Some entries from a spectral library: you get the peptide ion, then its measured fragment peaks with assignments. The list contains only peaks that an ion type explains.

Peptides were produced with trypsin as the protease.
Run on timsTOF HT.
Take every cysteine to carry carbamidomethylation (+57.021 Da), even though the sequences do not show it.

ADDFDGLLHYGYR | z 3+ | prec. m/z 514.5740
302.10: 0.085 [b3]
348.17: 0.071 [y5++]
395.21: 0.164 [y3]
404.70: 0.067 [y6++]
435.15: 0.062 [int(DFDG)]
541.24: 0.063 [y4-NH3]
558.27: 0.576 [y4]
620.82: 0.071 [y10++]
669.33: 0.077 [y11-H2O++]
669.82: 0.117 [y11-NH3++]
678.30: 0.073 [y5-NH3]
695.33: 1.000 [y5]
808.41: 0.489 [y6]
921.49: 0.089 [y7]
978.51: 0.313 [y8]
1093.55: 0.765 [y9]
1240.61: 0.458 [y10]
1355.64: 0.588 [y11]
1452.65: 0.175 [y12-H2O]
1470.66: 0.281 [y12]
Posterior probability: 99%

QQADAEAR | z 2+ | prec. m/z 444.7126
240.10: 0.091 [b2-NH3]
246.16: 0.057 [y2]
307.64: 0.044 [y6-H2O++]
311.13: 0.079 [b3-NH3]
328.16: 0.035 [b3]
375.20: 0.175 [y3]
387.15: 0.039 [int(ADAE)]
426.16: 0.035 [b4-NH3]
561.26: 0.576 [y5]
614.29: 0.038 [y6-H2O]
615.28: 0.037 [y6-NH3]
625.25: 0.120 [b6-H2O]
632.30: 1.000 [y6]
743.34: 0.118 [y7-NH3]
760.36: 0.142 [y7]
Posterior probability: 99%